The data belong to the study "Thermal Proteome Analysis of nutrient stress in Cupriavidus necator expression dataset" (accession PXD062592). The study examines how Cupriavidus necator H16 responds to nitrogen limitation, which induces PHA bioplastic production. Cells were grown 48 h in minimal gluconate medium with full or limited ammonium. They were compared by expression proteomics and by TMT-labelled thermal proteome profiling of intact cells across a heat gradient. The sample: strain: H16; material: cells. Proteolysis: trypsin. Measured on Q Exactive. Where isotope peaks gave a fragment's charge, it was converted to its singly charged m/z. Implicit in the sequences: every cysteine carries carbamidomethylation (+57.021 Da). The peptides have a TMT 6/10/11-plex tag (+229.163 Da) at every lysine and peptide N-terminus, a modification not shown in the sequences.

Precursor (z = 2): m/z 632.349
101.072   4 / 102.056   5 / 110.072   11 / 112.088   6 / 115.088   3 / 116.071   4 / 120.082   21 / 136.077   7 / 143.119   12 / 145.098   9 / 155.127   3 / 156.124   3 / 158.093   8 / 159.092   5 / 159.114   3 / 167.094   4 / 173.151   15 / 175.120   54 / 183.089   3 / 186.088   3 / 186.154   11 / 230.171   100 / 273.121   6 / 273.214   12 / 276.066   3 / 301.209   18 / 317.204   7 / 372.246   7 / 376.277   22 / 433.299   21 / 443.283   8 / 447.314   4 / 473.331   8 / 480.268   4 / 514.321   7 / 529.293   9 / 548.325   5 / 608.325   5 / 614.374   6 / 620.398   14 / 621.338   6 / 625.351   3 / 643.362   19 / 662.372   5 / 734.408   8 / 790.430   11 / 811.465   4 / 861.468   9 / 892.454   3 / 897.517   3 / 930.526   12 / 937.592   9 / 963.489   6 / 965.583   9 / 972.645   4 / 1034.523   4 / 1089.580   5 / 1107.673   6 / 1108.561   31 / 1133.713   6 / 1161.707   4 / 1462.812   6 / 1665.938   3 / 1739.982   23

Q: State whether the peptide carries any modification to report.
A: None.

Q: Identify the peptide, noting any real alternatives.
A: AAAAEFALDR, 99%

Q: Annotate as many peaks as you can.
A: 102.056 is Imm-E, 112.088 is Imm-R-NH3, 120.082 is Imm-F, 158.093 is y1-NH3, 175.120 is y1, 230.171 is intact tag, 273.121 is y2-NH3, 273.214 is a1, 301.209 is b1, 372.246 is b2, 443.283 is b3, 514.321 is b4, 621.338 is y5, 625.351 is b5-H2O, 643.362 is b5, 790.430 is b6, 861.468 is b7, 892.454 is y8, 963.489 is y9, 1089.580 is b9

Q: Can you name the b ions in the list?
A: b1, b2, b3, b4, b5, b6, b7 and b9.

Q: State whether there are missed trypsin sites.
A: Missed cleavages: none.

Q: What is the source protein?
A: hydroxymethylglutaryl-CoA lyase (H16_A0186, Q0KF83), residues 194 to 203.

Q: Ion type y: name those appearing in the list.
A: y1, y5, y8 and y9.